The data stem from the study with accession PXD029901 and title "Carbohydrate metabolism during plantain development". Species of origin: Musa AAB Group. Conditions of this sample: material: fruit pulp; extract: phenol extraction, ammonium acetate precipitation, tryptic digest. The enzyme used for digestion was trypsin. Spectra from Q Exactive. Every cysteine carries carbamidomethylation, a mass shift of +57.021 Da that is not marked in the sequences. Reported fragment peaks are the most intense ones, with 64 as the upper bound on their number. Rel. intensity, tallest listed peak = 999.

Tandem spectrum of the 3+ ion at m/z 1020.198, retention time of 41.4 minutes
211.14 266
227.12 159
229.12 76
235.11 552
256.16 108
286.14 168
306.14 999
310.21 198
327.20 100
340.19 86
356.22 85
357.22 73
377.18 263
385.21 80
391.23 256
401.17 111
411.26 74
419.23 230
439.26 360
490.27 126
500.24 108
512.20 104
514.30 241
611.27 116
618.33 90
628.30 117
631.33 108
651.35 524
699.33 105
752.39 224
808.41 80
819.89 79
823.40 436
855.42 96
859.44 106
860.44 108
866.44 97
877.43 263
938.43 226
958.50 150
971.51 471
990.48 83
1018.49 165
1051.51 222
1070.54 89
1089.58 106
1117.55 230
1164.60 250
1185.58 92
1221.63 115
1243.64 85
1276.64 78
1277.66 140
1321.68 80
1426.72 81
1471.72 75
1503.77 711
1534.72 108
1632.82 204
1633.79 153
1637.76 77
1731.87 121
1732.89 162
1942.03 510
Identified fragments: 514.30 (y4) | 651.35 (y5) | 823.40 (y7) | 938.43 (y8) | 1051.51 (y9) | 1164.60 (y10) | 1277.66 (y11) | 1503.77 (y13) | 752.39 (y13^2) | 1632.82 (y14) | 1731.87 (y15) | 866.44 (y15^2) | 1942.03 (y17) | 971.51 (y17^2) | 235.11 (b2) | 306.14 (b3) | 419.23 (b4) | 490.27 (b5) | 618.33 (b6) | 1018.49 (b10) | 1117.55 (b11) | 1321.68 (b25^2) | 808.41 (y14-NH3^2) | 1276.64 (y23-NH3^2) | 391.23 (a4) | 229.12 (int VE) | 256.16 (int AAI) | 286.14 (int N(+0.98)GL) | 310.21 (int LVP) | 327.20 (int AAIA) | 340.19 (int PEI) | 356.22 (int EIL) | 385.21 (int N(+0.98)GLV) | 401.17 (int DN(+0.98)GL) | 439.26 (int PIVE) | 1732.89 (y15 isotope)
Assignment: YAAIAQDN(+0.98)GLVPIVEPEILLDGDHPIER (90%)
Calculated mass: 3057.5659 Da
Backbone bonds with an ion: 18 of 27
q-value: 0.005
Precursor neutral mass: 3057.572 Da